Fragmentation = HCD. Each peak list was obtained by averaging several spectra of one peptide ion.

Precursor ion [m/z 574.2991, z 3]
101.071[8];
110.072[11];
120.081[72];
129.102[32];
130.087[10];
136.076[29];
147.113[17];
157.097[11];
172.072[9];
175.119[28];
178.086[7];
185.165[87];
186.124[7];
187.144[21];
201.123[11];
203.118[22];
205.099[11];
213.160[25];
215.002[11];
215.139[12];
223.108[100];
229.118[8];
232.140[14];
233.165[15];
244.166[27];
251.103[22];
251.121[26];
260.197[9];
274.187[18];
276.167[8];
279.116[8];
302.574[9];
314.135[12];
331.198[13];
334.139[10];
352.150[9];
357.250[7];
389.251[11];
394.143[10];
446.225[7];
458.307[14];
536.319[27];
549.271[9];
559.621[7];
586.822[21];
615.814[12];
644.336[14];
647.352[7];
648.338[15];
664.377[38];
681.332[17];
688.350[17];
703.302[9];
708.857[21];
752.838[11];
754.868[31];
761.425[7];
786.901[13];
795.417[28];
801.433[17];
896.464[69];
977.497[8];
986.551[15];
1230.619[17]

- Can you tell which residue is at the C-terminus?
  Lysine, i.e. K.

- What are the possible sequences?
  VIFMDEGKIIEDSPK [almost certain, 99%]

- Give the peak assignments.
  immonium F at 120.081 | y1-18 at 129.102 | y1-17 at 130.087 | y1 at 147.113 | y3-18^2+ at 157.097 | a2 at 185.165 | b2 at 213.160 | y2 at 244.166 | y3 at 331.198 | int FMD at 394.143 | y4 at 446.225 | y11^2+ at 615.814 | y12^2+ at 681.332 | y6 at 688.350 | y13^2+ at 754.868 | y7 at 801.433 | y9 at 986.551 | y11 at 1230.619

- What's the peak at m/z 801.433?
  The signal at m/z 801.433 corresponds to y7, namely the last 7 residues (IIEDSPK), charge 1+.

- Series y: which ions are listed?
  y1, y2, y3, y4, y6, y7, y9, y11, y12 and y13.

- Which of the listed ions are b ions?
  b2.